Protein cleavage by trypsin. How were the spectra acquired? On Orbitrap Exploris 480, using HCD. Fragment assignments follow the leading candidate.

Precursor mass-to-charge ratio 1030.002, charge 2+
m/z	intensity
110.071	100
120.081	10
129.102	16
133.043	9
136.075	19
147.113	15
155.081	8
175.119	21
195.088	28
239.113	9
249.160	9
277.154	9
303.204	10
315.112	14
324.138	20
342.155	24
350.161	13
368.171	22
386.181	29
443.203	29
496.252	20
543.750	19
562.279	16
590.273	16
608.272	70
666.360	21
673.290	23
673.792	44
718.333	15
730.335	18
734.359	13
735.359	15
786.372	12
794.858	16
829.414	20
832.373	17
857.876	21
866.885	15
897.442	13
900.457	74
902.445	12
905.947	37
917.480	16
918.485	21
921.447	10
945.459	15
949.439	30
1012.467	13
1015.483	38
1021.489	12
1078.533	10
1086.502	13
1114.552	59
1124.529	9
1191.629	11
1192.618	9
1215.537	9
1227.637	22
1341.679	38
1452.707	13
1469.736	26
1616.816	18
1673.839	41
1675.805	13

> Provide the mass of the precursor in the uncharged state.
Mass (neutral) 2057.989 Da, computed as (m/z − 1.00728) × 2.

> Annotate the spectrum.
y1 (175.119); y4 (496.252); y6 (666.360); y7 (829.414); y8 (900.457); y9 (1015.483); y10 (1114.552); y11 (1227.637); y12 (1341.679); y13 (1469.736); y14 (1616.816); y15 (1673.839); y16++ (905.947); b3 (386.181); b4 (443.203); b5 (590.273); b6 (718.333); b7 (832.373); b8 (945.459); y13-NH3 (1452.707); b3-H2O (368.171); a5 (562.279); precursor-NH3++ (1021.489); internal HG (195.088); internal TH (239.113); internal HGF (342.155); imm H (110.071); imm F (120.081); imm Y (136.075)

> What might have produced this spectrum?
FTHGFQNIVDAYGIGTYR 99%